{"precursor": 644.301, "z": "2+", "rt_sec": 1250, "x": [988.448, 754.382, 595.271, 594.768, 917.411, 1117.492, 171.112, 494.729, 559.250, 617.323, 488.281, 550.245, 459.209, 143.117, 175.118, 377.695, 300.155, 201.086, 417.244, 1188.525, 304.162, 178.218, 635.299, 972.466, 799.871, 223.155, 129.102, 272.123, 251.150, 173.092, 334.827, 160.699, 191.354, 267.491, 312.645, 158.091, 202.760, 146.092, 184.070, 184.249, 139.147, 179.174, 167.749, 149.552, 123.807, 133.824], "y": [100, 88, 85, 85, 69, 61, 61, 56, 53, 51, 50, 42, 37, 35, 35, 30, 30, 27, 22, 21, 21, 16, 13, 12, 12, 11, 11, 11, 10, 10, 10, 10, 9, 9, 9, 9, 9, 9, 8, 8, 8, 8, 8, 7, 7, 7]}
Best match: VAEAM(diox)HEAIER
Confidence: 90%
Formula: C52H86N16O20S | Share of listed intensity explained: 85% | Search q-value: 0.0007 | Protein match: Pyruvate dehydrogenase E1 component subunit alpha (pdhA, A5FJN8) | Position in protein: 215-225 | Species: Flavobacterium johnsoniae | Order taken from the database: none
Ion assignments: y8 (988.45) | y6 (754.38) | y10++ isotope (595.27) | y10++ (594.77) | y7 (917.41) | y9 (1117.49) | b2 (171.11) | y8++ (494.73) | y9++ (559.25) | y5 (617.32) | y4 (488.28) | y9-H2O++ (550.25) | y7++ (459.21) | a2 (143.12) | y1 (175.12) | y6++ (377.70) | b3 (300.16) | internal AE (201.09) | y3 (417.24) | y10 (1188.53) | y2 (304.16) | precursor-H2O++ (635.30) | internal AEA (272.12) | internal AE-CO (173.09) | y1-NH3 (158.09)

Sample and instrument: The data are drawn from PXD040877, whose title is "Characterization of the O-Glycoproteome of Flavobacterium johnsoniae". Sample organism: Flavobacterium johnsoniae UW101. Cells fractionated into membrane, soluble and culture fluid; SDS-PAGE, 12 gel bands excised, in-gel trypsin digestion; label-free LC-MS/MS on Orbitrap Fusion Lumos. Sample conditions: strain: UW101; extract: SDS-PAGE gel bands, trypsin digest. Digestion was done with trypsin. The mass spectrometer was Orbitrap Fusion Lumos.